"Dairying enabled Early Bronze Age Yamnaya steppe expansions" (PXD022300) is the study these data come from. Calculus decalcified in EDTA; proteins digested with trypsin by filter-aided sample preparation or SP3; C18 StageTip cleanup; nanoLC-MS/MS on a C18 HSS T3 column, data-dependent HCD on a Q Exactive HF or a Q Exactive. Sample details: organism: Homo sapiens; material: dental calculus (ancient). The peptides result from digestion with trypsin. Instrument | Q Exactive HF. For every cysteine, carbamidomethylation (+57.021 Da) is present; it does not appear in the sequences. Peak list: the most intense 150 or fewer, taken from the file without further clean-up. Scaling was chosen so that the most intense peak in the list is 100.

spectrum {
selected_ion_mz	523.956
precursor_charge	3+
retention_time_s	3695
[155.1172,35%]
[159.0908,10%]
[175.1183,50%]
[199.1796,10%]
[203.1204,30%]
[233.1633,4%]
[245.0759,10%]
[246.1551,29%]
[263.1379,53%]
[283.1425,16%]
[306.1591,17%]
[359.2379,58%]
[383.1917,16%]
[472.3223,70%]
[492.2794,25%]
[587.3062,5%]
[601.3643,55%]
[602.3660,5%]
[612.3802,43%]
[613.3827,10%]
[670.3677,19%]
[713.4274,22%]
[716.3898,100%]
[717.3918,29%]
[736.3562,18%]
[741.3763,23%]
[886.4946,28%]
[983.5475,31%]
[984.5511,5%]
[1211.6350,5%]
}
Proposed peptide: VMKPMPGLDELLAR
Estimated probability: 0.99
Explained intensity: 71% | Backbone bonds with an ion: 10 of 13 | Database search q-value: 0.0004 | Measured neutral mass: 1568.846 Da | Order not shown by the fragments: V1-M2, K3-M5
Matched peaks:
175.1183: y1
203.1204: a2
245.0759: int DE
246.1551: y2
359.2379: y3
383.1917: int PGLD
472.3223: y4
492.2794: y9 2+
587.3062: b5
601.3643: y5
602.3660: y5 isotope
670.3677: y12 2+
716.3898: y6
717.3918: y6 isotope
741.3763: b7
886.4946: y8
983.5475: y9
984.5511: y9 isotope